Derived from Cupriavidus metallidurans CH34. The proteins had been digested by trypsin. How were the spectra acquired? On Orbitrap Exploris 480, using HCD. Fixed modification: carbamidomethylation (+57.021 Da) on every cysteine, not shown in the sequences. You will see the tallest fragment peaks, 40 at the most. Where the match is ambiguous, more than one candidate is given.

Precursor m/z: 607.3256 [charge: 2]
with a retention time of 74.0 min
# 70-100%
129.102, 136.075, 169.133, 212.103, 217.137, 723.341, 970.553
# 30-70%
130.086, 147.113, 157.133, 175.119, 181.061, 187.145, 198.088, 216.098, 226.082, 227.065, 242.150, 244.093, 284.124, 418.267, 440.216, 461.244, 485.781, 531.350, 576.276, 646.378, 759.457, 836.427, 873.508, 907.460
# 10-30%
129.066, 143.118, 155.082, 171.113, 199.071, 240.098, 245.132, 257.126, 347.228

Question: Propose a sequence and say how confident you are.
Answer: QDPNIDLASIK (prob. 0.99)

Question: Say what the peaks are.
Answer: 129.102 -> y1-H2O, 130.086 -> y1-NH3, 147.113 -> y1, 216.098 -> a2, 226.082 -> b2-H2O, 227.065 -> b2-NH3, 244.093 -> b2, 347.228 -> y3, 418.267 -> y4, 440.216 -> int. DPNI, 485.781 -> y9 2+, 531.350 -> y5, 646.378 -> y6, 759.457 -> y7, 873.508 -> y8, 970.553 -> y9

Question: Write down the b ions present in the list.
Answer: b2.

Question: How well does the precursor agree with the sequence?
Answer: The computed m/z is 607.3248; the error is therefore +1.3 ppm.

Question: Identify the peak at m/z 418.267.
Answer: For m/z 418.267, the assignment is y4: the last 4 residues (ASIK), charge 1+.